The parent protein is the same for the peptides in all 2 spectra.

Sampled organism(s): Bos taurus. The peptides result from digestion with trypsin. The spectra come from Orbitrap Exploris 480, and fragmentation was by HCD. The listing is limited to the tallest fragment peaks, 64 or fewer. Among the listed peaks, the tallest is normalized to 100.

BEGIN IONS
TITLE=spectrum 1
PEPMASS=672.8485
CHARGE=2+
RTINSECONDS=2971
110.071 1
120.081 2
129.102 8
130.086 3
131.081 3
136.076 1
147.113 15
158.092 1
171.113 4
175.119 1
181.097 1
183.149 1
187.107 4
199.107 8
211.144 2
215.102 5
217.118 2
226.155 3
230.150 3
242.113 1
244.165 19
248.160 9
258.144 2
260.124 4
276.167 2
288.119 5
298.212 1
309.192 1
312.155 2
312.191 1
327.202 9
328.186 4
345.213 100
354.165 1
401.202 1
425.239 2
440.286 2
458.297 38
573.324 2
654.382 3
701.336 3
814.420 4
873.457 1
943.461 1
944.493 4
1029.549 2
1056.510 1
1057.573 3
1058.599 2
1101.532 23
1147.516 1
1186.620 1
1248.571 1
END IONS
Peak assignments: 147.113 (y1 +K); 244.165 (y2 +P); 873.457 (y7); 944.493 (y8 +A); 1057.573 (y9 +I); 1186.620 (y10 +E); 288.119 (b2 +[+57.0215]-TE); 401.202 (b3 +I); 1101.532 (b9); 129.102 (y1-H2O); 130.086 (y1-NH3); 226.155 (y2-H2O); 131.081 (a1); 260.124 (a2); 120.081 (F immonium)
Match: [+57.0215]-TEIAFRPNDPK
Confidence: strong

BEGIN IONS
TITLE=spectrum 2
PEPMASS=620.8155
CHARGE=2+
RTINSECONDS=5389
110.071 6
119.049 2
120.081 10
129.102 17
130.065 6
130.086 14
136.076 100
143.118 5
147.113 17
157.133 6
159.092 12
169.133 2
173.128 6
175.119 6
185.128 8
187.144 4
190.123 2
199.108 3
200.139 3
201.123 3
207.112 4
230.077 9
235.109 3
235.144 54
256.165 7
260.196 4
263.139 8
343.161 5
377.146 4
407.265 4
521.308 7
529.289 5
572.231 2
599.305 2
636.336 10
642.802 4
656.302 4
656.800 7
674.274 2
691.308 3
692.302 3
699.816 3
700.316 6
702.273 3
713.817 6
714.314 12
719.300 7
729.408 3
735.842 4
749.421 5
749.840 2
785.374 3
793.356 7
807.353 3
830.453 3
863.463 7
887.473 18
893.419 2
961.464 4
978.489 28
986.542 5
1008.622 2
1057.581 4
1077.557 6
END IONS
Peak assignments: 147.113 (y1 +K); 260.196 (y2 +L); 407.265 (y3 +F); 521.308 (y4 +N); 636.336 (y5 +D); 749.421 (y6 +I); 863.463 (y7 +N); 978.489 (y8 +D); 1077.557 (y9 +V); 263.139 (b2 +YV); 129.102 (y1-H2O); 130.086 (y1-NH3); 961.464 (y8-NH3); 235.144 (a2); 230.077 (int DN); 343.161 (int DNI); 377.146 (int DNF); 120.081 (F immonium); 136.076 (Y immonium)
Match: YVDNIDNFLK
Confidence: very strong

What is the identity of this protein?
Sodium/potassium-transporting ATPase subunit beta (ATP1B1, G3MWR4).

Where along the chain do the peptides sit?
TEIAFRPNDPK (86-96), YVDNIDNFLK (101-110).

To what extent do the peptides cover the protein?
Sequence coverage: 21/303 residues, 7%.